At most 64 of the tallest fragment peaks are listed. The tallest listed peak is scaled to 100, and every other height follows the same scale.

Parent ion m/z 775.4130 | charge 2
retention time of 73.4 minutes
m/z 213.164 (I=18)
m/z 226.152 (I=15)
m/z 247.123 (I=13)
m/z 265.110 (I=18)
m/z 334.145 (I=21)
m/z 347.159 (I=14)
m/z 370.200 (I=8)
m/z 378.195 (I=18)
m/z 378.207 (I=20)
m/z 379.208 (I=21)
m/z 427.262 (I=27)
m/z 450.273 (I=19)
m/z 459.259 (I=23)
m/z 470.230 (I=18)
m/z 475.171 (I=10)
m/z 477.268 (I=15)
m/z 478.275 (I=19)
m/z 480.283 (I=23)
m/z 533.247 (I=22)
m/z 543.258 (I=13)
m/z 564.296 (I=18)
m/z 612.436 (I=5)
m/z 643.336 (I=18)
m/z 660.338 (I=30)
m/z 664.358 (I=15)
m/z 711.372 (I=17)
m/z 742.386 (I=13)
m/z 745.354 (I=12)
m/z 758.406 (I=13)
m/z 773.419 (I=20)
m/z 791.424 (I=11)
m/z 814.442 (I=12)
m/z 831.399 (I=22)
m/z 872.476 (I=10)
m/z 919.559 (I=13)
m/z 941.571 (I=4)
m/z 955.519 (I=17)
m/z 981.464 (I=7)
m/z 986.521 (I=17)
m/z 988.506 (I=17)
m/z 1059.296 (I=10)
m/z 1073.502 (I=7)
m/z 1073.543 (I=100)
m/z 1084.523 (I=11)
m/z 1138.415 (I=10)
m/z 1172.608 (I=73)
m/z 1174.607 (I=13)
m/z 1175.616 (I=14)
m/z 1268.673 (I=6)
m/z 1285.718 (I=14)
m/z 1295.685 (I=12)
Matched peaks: 872.48 -> y8, 986.52 -> y9, 1073.54 -> y10, 1172.61 -> y11, 1285.72 -> y12, 378.21 -> b3, 477.27 -> b4, 564.30 -> b5, 791.42 -> b7, 226.15 -> y2-H2O, 427.26 -> y4-NH3, 1268.67 -> y12-NH3, 459.26 -> b4-H2O, 660.34 -> b6-H2O, 773.42 -> b7-H2O
Call: YTIVSNLEADLSPK 90%
Mods: none; Formula: C69H112N16O24; Calculated monoisotopic mass: 1548.8035 Da; Precursor mass error: +5.1 ppm; Cleavages seen: 6 of 13; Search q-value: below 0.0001; Organism: Flavobacterium johnsoniae; Measured neutral mass: 1548.811 Da

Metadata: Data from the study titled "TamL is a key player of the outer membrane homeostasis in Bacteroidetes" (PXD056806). The sample originates from Flavobacterium johnsoniae. The sample was digested using trypsin. Instrument | timsTOF Pro.